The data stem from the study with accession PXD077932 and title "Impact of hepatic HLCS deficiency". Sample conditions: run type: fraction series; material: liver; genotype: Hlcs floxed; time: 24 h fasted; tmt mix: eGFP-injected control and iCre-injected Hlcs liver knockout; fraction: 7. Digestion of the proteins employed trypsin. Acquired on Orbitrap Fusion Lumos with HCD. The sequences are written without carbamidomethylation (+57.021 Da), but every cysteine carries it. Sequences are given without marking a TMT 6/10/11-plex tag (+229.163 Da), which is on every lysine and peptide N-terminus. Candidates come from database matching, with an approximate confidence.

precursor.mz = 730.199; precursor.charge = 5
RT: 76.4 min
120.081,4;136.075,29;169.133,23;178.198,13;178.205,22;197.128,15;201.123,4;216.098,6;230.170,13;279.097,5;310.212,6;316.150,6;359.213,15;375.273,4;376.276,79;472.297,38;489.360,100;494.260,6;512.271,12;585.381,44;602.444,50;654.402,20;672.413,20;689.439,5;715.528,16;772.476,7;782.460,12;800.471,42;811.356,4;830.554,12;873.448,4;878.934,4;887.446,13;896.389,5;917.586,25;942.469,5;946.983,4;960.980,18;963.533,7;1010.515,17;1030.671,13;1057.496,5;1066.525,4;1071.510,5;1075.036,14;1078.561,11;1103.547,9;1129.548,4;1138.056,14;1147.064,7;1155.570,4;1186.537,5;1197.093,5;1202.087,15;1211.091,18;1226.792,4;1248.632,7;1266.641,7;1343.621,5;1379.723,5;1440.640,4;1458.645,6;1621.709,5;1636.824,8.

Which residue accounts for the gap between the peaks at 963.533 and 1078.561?
The gap amounts to 115.028; the matching residue is aspartate (D) at residue mass 115.027.

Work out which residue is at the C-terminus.
That is lysine (K).

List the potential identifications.
EILSQYDSTIQEHFVEGSQPVLSDLLLK
Chance of being right: 99%
Close rivals: n/a

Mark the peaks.
y1: 376.276
y2: 489.360
y3: 602.444
y4: 715.528
y5: 830.554
y6: 917.586
y7: 1030.671
y9: 1226.792
b1: 359.213
b2: 472.297
b3: 585.381
b4: 672.413
b5: 800.471
b6: 963.533
b7: 1078.561
b9: 1266.641
b10: 1379.723
b12: 1636.824
b13++: 887.446
b14++: 960.980
b15++: 1010.515
b16++: 1075.036
b17++: 1103.547
b18++: 1147.064
b19++: 1211.091
b4-H2O: 654.402
b5-H2O: 782.460
b9-H2O: 1248.632
b13-NH3++: 878.934
b16-NH3++: 1066.525
b18-H2O++: 1138.056
b19-H2O++: 1202.087
a5: 772.476
PV-CO internal: 169.133
PV internal: 197.128
LS internal: 201.123
SQ internal: 216.098
YD internal: 279.097
PVL internal: 310.212
LSD internal: 316.150
PVLSD internal: 512.271
Imm-F: 120.081
Imm-Y: 136.075
tag ion: 230.170

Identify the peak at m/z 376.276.
The peak at m/z 376.276 comes from y1, that is, the last residue (K), charge 1+.

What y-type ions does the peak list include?
y1, y2, y3, y4, y5, y6, y7 and y9.

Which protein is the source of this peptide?
UDP-glucuronosyltransferase 3A2 (Ugt3a2, Q8JZZ0), residues 216 to 243 (not unique: other genes encoding it, 1).